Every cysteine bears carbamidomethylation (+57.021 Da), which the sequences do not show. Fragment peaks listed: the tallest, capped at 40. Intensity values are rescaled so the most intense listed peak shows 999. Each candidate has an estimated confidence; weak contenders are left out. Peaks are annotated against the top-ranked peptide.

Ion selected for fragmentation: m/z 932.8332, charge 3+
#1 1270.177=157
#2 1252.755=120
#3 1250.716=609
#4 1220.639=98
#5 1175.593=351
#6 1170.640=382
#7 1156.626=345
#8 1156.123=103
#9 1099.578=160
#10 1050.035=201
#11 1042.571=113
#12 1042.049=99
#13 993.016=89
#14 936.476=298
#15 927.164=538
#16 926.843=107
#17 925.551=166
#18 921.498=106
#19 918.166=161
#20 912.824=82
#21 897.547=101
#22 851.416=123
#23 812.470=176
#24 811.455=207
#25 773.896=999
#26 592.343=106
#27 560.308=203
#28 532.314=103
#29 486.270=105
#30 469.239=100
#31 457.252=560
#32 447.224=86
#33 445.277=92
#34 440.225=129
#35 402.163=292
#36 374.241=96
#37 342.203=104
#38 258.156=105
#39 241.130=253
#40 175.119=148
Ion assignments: 175.119: y1+, 457.252: y4+, 851.416: y7+, 1175.593: y10+, 773.896: y14++, 936.476: y17++, 993.016: y18++, 1050.035: y19++, 1099.578: y20++, 1156.123: y21++, 1220.639: y22++, 1270.177: y23++, 258.156: b2+, 486.270: b4+, 812.470: b7+, 925.551: b8+, 1250.716: b11+, 811.455: b15++, 1170.640: b21++, 440.225: y4-NH3+, 241.130: b2-NH3+, 469.239: b4-NH3+, 897.547: a8+, 926.843: parent-H2O+++, 927.164: parent-NH3+++, 342.203: internal-VEL
Candidates, best first:
1. TRVELVNLPIDSAGRPNIHQEPQGR (firm)
Modified residues: none | Formula: C119H198N40O38 | Calculated mass: 2795.4791 Da | Precursor mass error: -0.5 ppm | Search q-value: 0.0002 | Protein's organism: Vibrio cholerae | Observed mass: 2795.478 Da | Order not shown by the fragments: T1-R2, P9-D11, S12-R15, P16-I18, H19-E21, P22-G24

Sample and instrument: Taxon: Vibrio cholerae O1 biovar El Tor str. N16961. Cells lysed by French Press, membranes pelleted by ultracentrifugation, SDS-PAGE gel cut into 10 bands, in-gel trypsin digestion, nanoLC-MS/MS on Orbitrap Fusion Lumos, data-dependent acquisition. The sample: strain: N16961; material: membrane fraction; fraction: gel band 10. Digestion was done with trypsin. The instrument was Orbitrap Fusion Lumos.